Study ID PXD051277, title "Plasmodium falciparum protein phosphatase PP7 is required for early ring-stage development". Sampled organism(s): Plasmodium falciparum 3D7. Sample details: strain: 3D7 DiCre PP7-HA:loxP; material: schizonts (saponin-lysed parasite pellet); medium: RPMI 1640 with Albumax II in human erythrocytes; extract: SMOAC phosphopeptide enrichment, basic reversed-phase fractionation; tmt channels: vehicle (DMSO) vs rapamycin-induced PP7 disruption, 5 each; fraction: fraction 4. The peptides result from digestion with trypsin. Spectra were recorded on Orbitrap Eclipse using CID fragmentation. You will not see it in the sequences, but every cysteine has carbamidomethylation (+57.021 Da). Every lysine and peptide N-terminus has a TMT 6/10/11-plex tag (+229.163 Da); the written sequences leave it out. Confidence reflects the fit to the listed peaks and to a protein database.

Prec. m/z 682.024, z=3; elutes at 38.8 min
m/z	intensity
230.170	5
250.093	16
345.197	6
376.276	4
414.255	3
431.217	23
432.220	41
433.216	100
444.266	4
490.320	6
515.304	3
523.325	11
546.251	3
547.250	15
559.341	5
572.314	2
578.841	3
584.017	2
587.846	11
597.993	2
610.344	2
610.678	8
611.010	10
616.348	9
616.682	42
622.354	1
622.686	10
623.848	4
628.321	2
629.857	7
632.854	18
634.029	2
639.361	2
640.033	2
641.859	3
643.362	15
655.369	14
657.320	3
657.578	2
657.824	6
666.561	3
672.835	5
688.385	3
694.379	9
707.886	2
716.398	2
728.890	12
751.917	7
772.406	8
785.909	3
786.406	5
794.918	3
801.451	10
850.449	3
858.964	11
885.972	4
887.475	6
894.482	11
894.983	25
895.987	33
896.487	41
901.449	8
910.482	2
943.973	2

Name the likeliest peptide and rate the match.
DVAQEEKES(ph)NK (near certain, 99%)

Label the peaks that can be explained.
ion	m/z
intact tag	230.170
b1	345.197
y1	376.276
b2	444.266
y2	490.320
b3	515.304
y5-H3PO4^2	523.325
y3-H3PO4	559.341
y5^2	572.314
y6-H3PO4^2	587.846
internal EEK	616.348
y6-NH3^2	628.321
b7^2	629.857
b4	643.362
y3	657.320
y4-H3PO4	688.385
b8^2	694.379
y8-H3PO4^2	716.398
b9-H3PO4^2	728.890
y9-H3PO4^2	751.917
b5	772.406
b10-H3PO4^2	785.909
b10-H3PO4^2+i	786.406
y10-H3PO4^2	801.451
b6	901.449